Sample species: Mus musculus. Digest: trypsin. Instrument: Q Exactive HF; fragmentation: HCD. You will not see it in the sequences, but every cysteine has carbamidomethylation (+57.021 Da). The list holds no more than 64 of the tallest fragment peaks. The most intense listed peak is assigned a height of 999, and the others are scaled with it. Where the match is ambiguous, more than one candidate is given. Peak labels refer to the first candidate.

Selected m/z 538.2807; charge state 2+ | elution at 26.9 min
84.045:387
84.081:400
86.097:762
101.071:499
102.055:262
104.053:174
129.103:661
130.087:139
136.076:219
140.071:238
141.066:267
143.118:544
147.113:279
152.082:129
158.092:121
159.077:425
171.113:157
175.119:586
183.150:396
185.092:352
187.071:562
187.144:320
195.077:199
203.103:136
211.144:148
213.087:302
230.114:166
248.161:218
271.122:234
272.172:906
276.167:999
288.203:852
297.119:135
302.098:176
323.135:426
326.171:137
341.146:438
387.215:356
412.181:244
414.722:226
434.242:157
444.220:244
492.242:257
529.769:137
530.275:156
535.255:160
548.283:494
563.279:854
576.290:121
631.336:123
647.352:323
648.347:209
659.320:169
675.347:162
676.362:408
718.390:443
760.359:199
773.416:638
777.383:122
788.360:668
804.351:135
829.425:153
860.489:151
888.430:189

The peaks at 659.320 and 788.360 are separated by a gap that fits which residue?
The peaks are 129.040 apart, matching glutamate (E) with residue mass 129.043.

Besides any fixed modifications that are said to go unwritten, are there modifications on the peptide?
None.

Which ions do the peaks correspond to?
  175.119 y1
  288.203 y2
  530.275 b4
  659.320 b5
  788.360 b6
  158.092 y1-NH3
  271.122 b2-NH3
  529.769 parent-NH3^2
  84.045 Imm-E-H2O
  86.097 Imm-L/I
  102.055 Imm-E
  104.053 Imm-M

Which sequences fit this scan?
{"MRIEEEIR": 0.98}
Looks chimeric with: ETQAVNWTK/2 at m/z 538.77, with y1 147.113, y2 248.161, y3 434.242, y4 548.283, y5 647.352, y6 718.390